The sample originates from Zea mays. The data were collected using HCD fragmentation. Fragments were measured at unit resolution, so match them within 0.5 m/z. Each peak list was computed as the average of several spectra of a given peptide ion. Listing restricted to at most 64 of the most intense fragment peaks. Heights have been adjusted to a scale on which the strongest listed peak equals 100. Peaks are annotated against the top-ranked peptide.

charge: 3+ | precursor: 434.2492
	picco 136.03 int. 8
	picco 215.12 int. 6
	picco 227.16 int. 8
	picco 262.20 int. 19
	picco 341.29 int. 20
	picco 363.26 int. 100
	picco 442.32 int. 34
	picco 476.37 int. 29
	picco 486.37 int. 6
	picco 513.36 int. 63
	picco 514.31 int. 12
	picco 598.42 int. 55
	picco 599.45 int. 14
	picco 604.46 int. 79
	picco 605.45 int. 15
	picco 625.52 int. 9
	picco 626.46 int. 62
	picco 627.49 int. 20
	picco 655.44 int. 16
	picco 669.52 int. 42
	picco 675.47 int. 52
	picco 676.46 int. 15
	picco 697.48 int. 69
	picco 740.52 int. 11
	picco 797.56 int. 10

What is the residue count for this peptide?
A total of 13 residues.

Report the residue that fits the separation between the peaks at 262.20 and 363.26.
The spacing of 101.06 matches threonine (T), whose residue mass is 101.05.

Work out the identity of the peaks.
y2 +SR: 262.20
y3 +T: 363.26
y4 +I: 476.37
y6 +AG: 604.46
y7 +A: 675.47
b4: 442.32
b5 +A: 513.36
b6 +I: 626.46
b7 +A: 697.48
a8: 740.52
a9: 797.56
b5 iso1: 514.31
y6 iso1: 605.45
b6 iso1: 627.49
y7 iso1: 676.46

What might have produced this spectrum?
1) GLRDAIAAGITSR (prob. 0.99)

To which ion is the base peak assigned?
Ion: y3. m/z: 363.26. Corresponds to the last 3 residues (TSR), charge 1+.